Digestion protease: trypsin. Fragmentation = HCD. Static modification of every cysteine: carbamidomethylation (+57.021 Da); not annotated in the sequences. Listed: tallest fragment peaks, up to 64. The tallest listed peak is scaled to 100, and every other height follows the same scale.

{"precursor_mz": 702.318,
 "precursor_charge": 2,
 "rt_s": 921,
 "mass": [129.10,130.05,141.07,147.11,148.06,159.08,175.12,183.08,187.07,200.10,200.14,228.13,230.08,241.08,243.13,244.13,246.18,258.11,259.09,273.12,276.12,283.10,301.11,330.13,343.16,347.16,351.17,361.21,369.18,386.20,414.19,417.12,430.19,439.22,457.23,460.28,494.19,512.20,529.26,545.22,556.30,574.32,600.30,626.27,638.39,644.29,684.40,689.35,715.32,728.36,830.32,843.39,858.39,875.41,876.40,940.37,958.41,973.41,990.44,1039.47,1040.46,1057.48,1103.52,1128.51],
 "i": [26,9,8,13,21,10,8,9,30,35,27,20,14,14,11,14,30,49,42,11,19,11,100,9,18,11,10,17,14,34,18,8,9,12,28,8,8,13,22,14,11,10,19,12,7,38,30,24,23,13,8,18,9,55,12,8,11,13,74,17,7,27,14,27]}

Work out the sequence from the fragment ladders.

Precursor neutral mass is 1402.621 Da (m/z 702.318, charge state 2+).

y series, reading in from the C-terminus, initial value water plus a proton (19.018):
y1 148.06: +129.04 = E
y2 276.12: +128.06 = Q
y3 347.16: +71.04 = A
y5 574.32: +227.16 = maybe K + V; order not shown
y6 689.35: +115.03 = D
y 875.41: +186.06 = maybe W, or A + D, or E + G; order not shown
y 990.44: +115.03 = D
y 1103.52: +113.08 = L/I
From the final y ion to the full peptide (MH+): 300.11 = maybe H + Y, or N + W; order not shown

In the b series, reading runs from the N-terminus and begins at a proton (1.007):
b 187.07: +186.06 = maybe W, or A + D, or E + G; order not shown
b 301.11: +114.04 = N
b 414.19: +113.08 = L/I
b 830.32: +416.13 = a gap, not read here
b 958.41: +128.09 = K
b 1057.48: +99.07 = V
b 1128.51: +71.03 = A
Step from the final b ion to the whole peptide (MH+ - H2O): 257.11 = maybe A + W, or E + Q; order not shown

The steps fix <gap 186.06>NLD<gap 186.06>DKVAQE, where a mass stands for residues that they leave open. Mass does not tell L from I, so L stands for either.

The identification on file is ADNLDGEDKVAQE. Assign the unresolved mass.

186.06: AD, 186.064 by calculation
186.06: GE, 186.064 by calculation
Total: 1402.621 Da calculated, 1402.621 Da from the precursor.

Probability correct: 99%
Ion assignments: y1 at 148.06 | y2 at 276.12 | y3 at 347.16 | y5 at 574.32 | y6 at 689.35 | y8 at 875.41 | y9 at 990.44 | y10 at 1103.52 | b2 at 187.07 | b3 at 301.11 | b4 at 414.19 | b8 at 830.32 | b9 at 958.41 | b10 at 1057.48 | b11 at 1128.51 | y1-18 at 130.05 | y2-18 at 258.11 | y2-17 at 259.09 | y3-17 at 330.13 | y8-17 at 858.39 | y9-17 at 973.41 | b3-18 at 283.10 | b5-17 at 512.20 | b10-18 at 1039.47 | b10-17 at 1040.46 | a2 at 159.08 | a3 at 273.12 | a4 at 386.20 | int. AQ at 200.10 | int. NL-28 at 200.14 | int. NL at 228.13 | int. DN at 230.08 | int. DK at 244.13 | int. DNL at 343.16 | int. DGED at 417.12 | int. GEDK at 430.19